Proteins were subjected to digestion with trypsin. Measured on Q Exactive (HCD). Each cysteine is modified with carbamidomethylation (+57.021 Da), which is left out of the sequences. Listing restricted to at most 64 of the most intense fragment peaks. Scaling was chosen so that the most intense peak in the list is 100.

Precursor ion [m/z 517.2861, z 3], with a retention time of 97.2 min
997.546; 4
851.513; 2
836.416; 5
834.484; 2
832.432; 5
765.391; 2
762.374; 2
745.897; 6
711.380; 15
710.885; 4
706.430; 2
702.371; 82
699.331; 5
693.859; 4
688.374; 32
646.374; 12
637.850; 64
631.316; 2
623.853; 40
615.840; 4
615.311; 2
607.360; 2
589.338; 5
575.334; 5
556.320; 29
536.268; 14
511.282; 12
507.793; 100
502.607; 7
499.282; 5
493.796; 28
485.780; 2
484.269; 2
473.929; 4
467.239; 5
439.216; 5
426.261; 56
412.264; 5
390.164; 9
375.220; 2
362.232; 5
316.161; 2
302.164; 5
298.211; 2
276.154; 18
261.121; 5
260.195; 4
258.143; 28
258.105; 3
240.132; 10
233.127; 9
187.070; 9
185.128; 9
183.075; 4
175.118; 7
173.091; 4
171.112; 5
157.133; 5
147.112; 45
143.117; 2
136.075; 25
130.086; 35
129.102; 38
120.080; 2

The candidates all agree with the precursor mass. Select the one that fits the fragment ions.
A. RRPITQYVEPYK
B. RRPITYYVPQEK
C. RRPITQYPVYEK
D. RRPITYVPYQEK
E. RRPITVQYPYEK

Best fit: E

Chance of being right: 0.99
Explained peaks: 129.102 y1-H2O, 130.086 y1-NH3, 136.075 Imm-Y, 147.112 y1, 233.127 int YP-CO, 258.143 y2-H2O, 261.121 int YP, 276.154 y2, 362.232 b6++, 390.164 int PYE, 426.261 b7++, 439.216 y3, 499.282 b8-NH3++, 507.793 b8++, 511.282 precursor-H2O+++, 536.268 y4, 556.320 b9++, 607.360 b5-NH3, 637.850 b10++, 688.374 y11-H2O++, 693.859 b11-NH3++, 699.331 y5, 702.371 b11++, 706.430 b6-NH3, 834.484 b7-NH3, 851.513 b7, 997.546 b8-NH3